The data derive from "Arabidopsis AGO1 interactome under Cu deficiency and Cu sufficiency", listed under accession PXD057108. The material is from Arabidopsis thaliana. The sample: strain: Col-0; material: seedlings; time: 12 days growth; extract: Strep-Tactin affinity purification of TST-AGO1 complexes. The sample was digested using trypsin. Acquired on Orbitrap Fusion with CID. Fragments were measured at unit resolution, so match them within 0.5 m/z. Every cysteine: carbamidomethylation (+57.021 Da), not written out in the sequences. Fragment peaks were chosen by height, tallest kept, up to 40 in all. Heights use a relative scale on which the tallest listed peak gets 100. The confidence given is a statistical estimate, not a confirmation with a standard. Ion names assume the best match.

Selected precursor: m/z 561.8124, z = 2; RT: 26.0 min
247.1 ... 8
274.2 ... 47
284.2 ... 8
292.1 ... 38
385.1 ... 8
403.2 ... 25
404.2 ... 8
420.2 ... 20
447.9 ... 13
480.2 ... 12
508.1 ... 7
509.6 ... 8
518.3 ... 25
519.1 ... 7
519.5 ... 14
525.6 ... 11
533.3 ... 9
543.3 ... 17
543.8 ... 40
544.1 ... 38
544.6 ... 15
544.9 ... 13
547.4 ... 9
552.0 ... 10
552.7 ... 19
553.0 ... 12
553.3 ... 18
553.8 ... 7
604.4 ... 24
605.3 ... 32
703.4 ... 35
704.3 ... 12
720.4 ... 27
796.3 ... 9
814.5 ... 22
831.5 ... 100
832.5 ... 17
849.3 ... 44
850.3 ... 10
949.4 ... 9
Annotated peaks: 533.3 y5; 604.4 y6; 703.4 y7; 831.5 y8; 292.1 b2; 420.2 b3; 832.5 b7; 274.2 b2-H2O; 403.2 b3-NH3; 814.5 b7-H2O or y8-NH3; 552.7 precursor-H2O 2+; 704.3 y7 13C
Possible identities:
- YKQVAEIGSK	near certain
Modifications: none
Calculated monoisotopic mass: 1121.6081 Da
Precursor error: +1.9 ppm
Intensity explained: 46%